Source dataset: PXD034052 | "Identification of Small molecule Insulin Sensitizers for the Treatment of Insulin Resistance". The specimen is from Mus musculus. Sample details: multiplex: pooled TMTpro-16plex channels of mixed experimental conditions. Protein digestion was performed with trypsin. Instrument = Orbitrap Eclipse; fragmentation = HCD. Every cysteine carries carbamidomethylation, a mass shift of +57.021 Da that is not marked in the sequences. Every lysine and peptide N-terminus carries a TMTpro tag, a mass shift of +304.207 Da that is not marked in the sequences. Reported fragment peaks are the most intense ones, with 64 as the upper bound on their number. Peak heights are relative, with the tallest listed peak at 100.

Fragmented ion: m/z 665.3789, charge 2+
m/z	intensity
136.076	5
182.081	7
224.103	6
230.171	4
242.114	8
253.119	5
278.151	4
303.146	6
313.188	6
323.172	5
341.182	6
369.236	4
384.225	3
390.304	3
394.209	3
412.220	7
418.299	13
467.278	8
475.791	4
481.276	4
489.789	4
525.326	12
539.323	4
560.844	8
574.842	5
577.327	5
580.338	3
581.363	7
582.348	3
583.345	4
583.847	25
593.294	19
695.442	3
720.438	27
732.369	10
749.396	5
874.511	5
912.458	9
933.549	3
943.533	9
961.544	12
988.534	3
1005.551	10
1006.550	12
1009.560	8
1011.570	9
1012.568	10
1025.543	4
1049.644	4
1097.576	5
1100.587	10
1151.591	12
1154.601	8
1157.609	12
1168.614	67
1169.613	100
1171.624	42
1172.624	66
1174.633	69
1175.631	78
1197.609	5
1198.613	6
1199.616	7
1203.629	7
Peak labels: y1 = 182.081, y2 = 253.119, y6 = 593.294, y7 = 749.396, y8 = 912.458, b1 = 418.299, b2 = 581.363, b6^2 = 489.789, b7^2 = 539.323, b8^2 = 574.842, y7-NH3 = 732.369, b3-NH3 = 720.438, b5-NH3 = 874.511, b6-NH3 = 961.544, b6-NH3^2 = 481.276, a1 = 390.304, Imm-Y = 136.076
Peptide call: LYRPGSVAY, probability 99%
Formula: C56[13C]7H97N13[15N]2O16
Error: +1.4 ppm
Bonds covered: 6 of 8
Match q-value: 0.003
Source protein: ATP-citrate synthase (Acly, Q91V92)
Position in protein: 641-649
Species: Mus musculus
Cleavage: one end was not made by the enzyme